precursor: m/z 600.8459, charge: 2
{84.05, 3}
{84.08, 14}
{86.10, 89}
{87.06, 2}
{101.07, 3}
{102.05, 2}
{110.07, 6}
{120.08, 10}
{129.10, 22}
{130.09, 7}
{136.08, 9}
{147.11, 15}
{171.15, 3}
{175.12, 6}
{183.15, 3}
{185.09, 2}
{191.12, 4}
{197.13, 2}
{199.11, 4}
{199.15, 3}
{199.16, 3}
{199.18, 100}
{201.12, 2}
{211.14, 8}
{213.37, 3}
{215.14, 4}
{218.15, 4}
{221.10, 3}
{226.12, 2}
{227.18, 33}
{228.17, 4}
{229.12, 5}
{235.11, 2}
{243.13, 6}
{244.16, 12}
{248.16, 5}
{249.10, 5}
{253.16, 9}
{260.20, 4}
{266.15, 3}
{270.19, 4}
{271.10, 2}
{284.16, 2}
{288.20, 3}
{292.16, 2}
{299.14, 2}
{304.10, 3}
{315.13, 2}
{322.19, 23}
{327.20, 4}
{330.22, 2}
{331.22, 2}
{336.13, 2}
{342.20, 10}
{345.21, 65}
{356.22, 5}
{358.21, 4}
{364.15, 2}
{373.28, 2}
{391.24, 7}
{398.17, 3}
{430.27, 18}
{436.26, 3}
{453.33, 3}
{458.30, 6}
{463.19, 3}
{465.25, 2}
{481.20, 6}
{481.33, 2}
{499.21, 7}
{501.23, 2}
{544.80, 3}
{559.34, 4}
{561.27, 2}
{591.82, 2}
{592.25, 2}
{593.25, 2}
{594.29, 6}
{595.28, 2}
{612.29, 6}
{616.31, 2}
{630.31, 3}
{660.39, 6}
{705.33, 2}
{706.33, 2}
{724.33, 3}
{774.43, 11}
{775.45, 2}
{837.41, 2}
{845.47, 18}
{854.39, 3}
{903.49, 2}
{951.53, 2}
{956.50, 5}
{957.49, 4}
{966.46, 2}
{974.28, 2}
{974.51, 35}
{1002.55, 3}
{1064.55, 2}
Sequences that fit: {"LIEANTTIPTK": "high, 99%"}
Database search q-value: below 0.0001
Precursor neutral mass: 1199.677 Da
Order not shown by the fragments: none
Fragment annotation:
- a2+, 199.18
- Imm-L/I, 86.10
- y3+, 345.21
- y9+, 974.51
- b2+, 227.18
- y6-NH3++, 322.19
- y1-H2O+, 129.10
- y8+, 845.47
- y1+, 147.11
- Imm-K-NH3, 84.08
- y7+, 774.43
- internal IP, 211.14
- y1-NH3+, 130.09
- y4+, 458.30
- y6+, 660.39
- internal IE, 243.13
- b3+, 356.22
- y9-H2O+, 956.50
- y2+, 248.16
- internal TI, 215.14
- y3-H2O+, 327.20
- internal PT, 199.11
- y9-NH3+, 957.49
- y5+, 559.34
- Imm-E-H2O, 84.05
- internal IP-CO, 183.15
- internal EAN, 315.13
- Imm-E, 102.05
- Imm-N, 87.06
- internal TI-H2O, 197.13

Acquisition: Origin (species): Maribacter sp. MAR_2009_72. The sample: strain: MAR_2009_72 (DSM 29384); material: cells; medium: HaHa_100V with 0.3 g/L casamino acids; treatment: galactose; dose: 2 g/L; time: harvest at OD600 0.25. Proteolysis was carried out with trypsin. Precursors were fragmented using HCD; instrument: Q Exactive HF.